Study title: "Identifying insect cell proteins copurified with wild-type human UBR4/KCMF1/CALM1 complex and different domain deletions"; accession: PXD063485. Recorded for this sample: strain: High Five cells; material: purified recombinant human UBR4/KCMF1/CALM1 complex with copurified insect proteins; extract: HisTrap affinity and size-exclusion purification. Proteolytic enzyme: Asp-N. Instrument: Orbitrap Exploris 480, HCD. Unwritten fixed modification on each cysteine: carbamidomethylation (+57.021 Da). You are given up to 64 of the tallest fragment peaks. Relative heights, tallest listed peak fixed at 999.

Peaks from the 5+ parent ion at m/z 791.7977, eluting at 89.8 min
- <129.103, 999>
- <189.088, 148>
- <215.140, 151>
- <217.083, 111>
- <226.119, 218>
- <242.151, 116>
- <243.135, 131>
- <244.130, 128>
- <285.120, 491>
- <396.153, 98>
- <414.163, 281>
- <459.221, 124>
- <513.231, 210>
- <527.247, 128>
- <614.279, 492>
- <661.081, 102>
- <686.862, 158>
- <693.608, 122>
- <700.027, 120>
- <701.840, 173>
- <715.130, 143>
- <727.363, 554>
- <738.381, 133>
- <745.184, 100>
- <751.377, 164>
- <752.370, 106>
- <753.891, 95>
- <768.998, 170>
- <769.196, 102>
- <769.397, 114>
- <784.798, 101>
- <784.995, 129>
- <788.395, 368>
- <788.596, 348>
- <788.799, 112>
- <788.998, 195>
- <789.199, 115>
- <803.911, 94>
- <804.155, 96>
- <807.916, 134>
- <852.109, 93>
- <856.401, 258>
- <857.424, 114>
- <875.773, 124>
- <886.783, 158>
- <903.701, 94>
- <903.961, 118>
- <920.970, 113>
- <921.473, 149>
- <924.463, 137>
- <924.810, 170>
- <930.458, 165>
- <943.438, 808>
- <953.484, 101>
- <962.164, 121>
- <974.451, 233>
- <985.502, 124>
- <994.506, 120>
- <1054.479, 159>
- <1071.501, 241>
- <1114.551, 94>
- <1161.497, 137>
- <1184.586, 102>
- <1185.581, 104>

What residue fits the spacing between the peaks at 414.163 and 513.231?
Gap of 99.068 observed, consistent with residue mass 99.068 for valine (V).

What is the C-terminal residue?
Residue: glutamate (E).

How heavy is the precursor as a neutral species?
Neutral mass: 3953.952 Da; formula: (m/z − 1.00728) × 5.

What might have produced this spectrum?
DTKNDTIEEDKIVLEDKQNATKEILQSELTVEHE
Assignment confidence: 0.99

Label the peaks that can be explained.
m/z 285.120: y(2)
m/z 414.163: y(3)
m/z 513.231: y(4)
m/z 614.279: y(5)
m/z 727.363: y(6)
m/z 856.401: y(7)
m/z 943.438: y(8)
m/z 1071.501: y(9)
m/z 1184.586: y(10)
m/z 920.970: y(16) 2+
m/z 217.083: b(2)
m/z 459.221: b(4)
m/z 1161.497: b(10)
m/z 701.840: b(12) 2+
m/z 751.377: b(13) 2+
m/z 807.916: b(14) 2+
m/z 886.783: b(23) 3+
m/z 924.463: b(24) 3+
m/z 962.164: b(25) 3+
m/z 396.153: y(3)-H2O
m/z 1054.479: y(9)-NH3
m/z 527.247: y(9)-H2O 2+
m/z 769.397: y(13)-NH3 2+
m/z 189.088: a(2)
m/z 788.395: precursor-NH3 5+
m/z 215.140: int. TI
m/z 242.151: int. LQ
m/z 243.135: int. IE
m/z 244.130: int. DK
m/z 788.596: precursor-NH3 5+ isotope
m/z 788.799: precursor-NH3 5+ 2nd isotope
m/z 788.998: precursor-NH3 5+ 3rd isotope
m/z 921.473: y(16) 2+ isotope
m/z 1185.581: y(10) isotope

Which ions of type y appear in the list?
y2, y3, y4, y5, y6, y7, y8, y9, y10 and y16.